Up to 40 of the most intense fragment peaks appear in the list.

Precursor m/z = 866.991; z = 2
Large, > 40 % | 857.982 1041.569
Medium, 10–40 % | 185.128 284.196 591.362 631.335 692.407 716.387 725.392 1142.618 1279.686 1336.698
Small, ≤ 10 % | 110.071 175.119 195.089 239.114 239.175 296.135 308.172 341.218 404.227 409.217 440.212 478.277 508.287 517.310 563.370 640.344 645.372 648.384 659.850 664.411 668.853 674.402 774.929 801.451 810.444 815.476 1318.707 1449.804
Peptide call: IAVLGHTPEAVQIATGR
Certainty: firm
Competing matches: none
Modified residues: none | Intensity explained: 97% | Bonds covered: 12 of 16 | Protein's organism: Homo sapiens | Order not fixed by the main ion series: P8-E9, A10-V11, A14-G16
Peaks accounted for: imm H = 110.071 | y1 = 175.119 | b2 = 185.128 | GH internal = 195.089 | HT internal = 239.114 | b3 = 284.196 | GHT internal = 296.135 | LGH internal = 308.172 | VQI internal = 341.218 | y4 = 404.227 | LGHT internal = 409.217 | y5 = 517.310 | a6 = 563.370 | b6 = 591.362 | y12-H2O++ = 631.335 | y12++ = 640.344 | y6 = 645.372 | y13-H2O++ = 659.850 | a7 = 664.411 | y13++ = 668.853 | b7-H2O = 674.402 | b7 = 692.407 | y14-H2O++ = 716.387 | y14++ = 725.392 | y15++ = 774.929 | y16-H2O++ = 801.451 | y16++ = 810.444 | y8 = 815.476 | parent-H2O++ = 857.982 | y10 = 1041.569 | y11 = 1142.618 | y12 = 1279.686 | y13-H2O = 1318.707 | y13 = 1336.698 | y14 = 1449.804

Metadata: Sample organism: Homo sapiens. Fragmentation type: HCD.